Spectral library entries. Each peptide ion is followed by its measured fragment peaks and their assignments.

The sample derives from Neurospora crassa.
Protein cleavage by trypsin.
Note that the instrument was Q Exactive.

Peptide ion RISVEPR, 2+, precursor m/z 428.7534
102.055 <2> [imm. E]
110.071 <3>
112.087 <11> [imm. R-NH3]
113.916 <2>
115.087 <9>
120.080 <1>
127.249 <2>
129.102 <12>
130.086 <3>
136.076 <9>
140.081 <8>
143.117 <7>
147.113 <6>
157.108 <8> [y1-H2O]
158.092 <7> [y1-NH3]
159.076 <2>
171.112 <1>
175.119 <38> [y1]
182.129 <2>
183.149 <8>
187.994 <1>
202.081 <1>
211.142 <2>
212.101 <2>
225.171 <9>
254.161 <3> [y2-H2O]
255.145 <18> [y2-NH3]
272.172 <100> [y2]
283.143 <2>
357.222 <3> [b3]
366.175 <2>
367.827 <1>
411.270 <1>
420.237 <11> [precursor-NH3++]
439.265 <6> [b4-NH3]
455.308 <3>
456.293 <8> [b4]
523.329 <3>
530.254 <3>
540.313 <13>
541.328 <1>
557.340 <36> [a5]
568.306 <9> [b5-NH3]
585.335 <49> [b5]
587.314 <9> [y5]
628.370 <2>
700.396 <10> [y6]
710.387 <2>
748.074 <2>
846.417 <2>
Reliability: 99%

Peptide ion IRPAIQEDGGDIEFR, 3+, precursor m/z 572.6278
101.071 <24> [imm. Q]
102.055 <21> [imm. E]
110.072 <54>
116.071 <21>
120.081 <100> [imm. F]
129.103 <21>
136.076 <45>
141.103 <7>
144.081 <8>
147.113 <7>
157.134 <10>
158.092 <15> [y1-NH3]
169.097 <11>
173.128 <8>
175.119 <49> [y1]
185.129 <8>
195.088 <12>
197.128 <8>
201.123 <12>
212.104 <8>
213.087 <7>
215.139 <15>
223.107 <12>
241.082 <11>
253.166 <36> [b2-NH3]
262.189 <14>
270.193 <21> [b2]
274.187 <14>
288.203 <13>
312.178 <72>
322.187 <36> [y2]
341.146 <7>
358.151 <11>
410.287 <7> [a4]
427.206 <9>
438.282 <40> [b4]
451.229 <19> [y3]
472.322 <8>
500.265 <10>
523.371 <32> [a5]
528.254 <22>
542.225 <12>
551.366 <51> [b5]
564.314 <31> [y4]
568.392 <8>
621.381 <12>
641.299 <18>
643.316 <8>
671.315 <25>
679.334 <9> [y5]
679.440 <15>
680.420 <8>
708.416 <20>
736.365 <13> [y6]
752.318 <7>
770.338 <11>
793.382 <38> [y7]
818.379 <10>
843.479 <8>
871.483 <23>
899.376 <8>
902.463 <9>
908.411 <17> [y8]
1037.446 <11> [y9]
Reliability: 99%